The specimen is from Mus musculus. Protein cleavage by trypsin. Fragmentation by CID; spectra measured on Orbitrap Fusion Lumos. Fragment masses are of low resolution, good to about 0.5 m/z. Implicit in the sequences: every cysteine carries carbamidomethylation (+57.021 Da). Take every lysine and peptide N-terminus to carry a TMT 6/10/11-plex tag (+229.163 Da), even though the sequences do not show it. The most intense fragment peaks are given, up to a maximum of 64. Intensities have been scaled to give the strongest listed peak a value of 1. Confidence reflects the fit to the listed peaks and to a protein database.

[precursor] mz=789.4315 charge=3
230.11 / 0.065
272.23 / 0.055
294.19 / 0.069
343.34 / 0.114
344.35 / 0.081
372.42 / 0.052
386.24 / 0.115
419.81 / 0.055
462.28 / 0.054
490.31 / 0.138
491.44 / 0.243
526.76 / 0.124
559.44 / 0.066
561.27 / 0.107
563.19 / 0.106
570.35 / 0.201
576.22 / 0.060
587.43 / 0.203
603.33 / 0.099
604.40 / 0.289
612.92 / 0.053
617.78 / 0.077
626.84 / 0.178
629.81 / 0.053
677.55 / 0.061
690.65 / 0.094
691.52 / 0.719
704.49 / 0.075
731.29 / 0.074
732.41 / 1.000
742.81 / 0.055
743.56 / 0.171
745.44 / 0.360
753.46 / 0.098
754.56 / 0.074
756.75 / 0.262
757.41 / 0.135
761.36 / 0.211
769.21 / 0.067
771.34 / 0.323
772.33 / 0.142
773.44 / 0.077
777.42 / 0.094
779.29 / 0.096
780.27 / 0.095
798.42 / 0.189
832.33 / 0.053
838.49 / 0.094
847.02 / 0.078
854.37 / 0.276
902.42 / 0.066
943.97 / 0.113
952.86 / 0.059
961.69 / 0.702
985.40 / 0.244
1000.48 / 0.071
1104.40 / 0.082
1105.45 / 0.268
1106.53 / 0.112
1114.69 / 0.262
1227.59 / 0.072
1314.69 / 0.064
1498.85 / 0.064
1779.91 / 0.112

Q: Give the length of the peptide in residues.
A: The peptide is 17 residues long.

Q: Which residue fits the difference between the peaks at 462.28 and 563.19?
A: The gap comes to 100.91. The residue that fits is threonine (T), residue mass 101.05.

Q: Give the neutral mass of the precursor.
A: The expression (m/z − 1.00728) × 3 evaluates to 2365.273 Da.

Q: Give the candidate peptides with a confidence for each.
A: KPSPPSSLEMYQTLSSR
Estimated confidence: 99%

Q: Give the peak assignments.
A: 294.19 b1++; 386.24 b3++; 462.28 y4; 526.76 b6++; 559.44 a1; 563.19 y5; 570.35 b7++; 587.43 b1; 617.78 b8-H2O++; 626.84 b8++; 691.52 b9++ or y6; 743.56 a3; 753.46 b3-H2O; 756.75 b10++; 771.34 b3; 772.33 b3 M+1; 798.42 y14++; 838.49 b11++; 854.37 y7; 902.42 b12++; 943.97 b13-H2O++; 952.86 b13++; 985.40 y8; 1000.48 b14-H2O++; 1114.69 y9; 1227.59 y10; 1314.69 y11; 1498.85 y13; 1779.91 y16

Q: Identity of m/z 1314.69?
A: Peak at m/z 1314.69, assigned y11: the last 11 residues (SLEMYQTLSSR), charge 1+.

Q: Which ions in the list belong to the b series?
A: b1, b3, b6, b7, b8, b10, b11, b12 and b13.